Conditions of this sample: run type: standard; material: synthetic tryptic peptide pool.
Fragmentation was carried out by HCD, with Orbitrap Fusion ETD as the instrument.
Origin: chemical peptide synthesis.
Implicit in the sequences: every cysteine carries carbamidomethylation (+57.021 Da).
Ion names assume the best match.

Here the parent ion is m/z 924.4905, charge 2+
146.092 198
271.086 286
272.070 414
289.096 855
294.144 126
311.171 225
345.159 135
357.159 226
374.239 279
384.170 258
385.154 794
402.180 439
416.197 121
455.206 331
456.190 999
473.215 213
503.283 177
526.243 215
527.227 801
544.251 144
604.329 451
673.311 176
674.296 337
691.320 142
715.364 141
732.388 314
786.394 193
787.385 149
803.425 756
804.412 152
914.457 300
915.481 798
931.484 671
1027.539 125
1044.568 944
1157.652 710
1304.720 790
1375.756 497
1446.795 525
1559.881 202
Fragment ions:
  374.239 y3 +NIK
  503.283 y4 +E
  604.329 y5 +T
  732.388 y6 +Q
  803.425 y7 +A
  931.484 y8 +Q
  1044.568 y9 +L
  1157.652 y10 +L
  1304.720 y11 +F
  1375.756 y12 +A
  1446.795 y13 +A
  1559.881 y14 +I
  289.096 b2 +QC
  402.180 b3 +I
  473.215 b4 +A
  544.251 b5 +A
  691.320 b6 +F
  804.412 b7 +L
  715.364 y6-NH3
  914.457 y8-NH3
  271.086 b2-H2O
  272.070 b2-NH3
  384.170 b3-H2O
  385.154 b3-NH3
  455.206 b4-H2O
  456.190 b4-NH3
  526.243 b5-H2O
  527.227 b5-NH3
  673.311 b6-H2O
  674.296 b6-NH3
  786.394 b7-H2O
  787.385 b7-NH3
  1027.539 b9-H2O
  915.481 precursor-H2O^2
  345.159 int CIA
  416.197 int CIAA
Peptide call: QCIAAFLLQAQTENIK
Estimated confidence: almost certain, 99%
Alternatives: none
Modifications: only the fixed ones
Precursor mass error: +2.9 ppm
Bond coverage: 12 of 15
Order not fixed by the main ion series: Q1-C2, N14-K16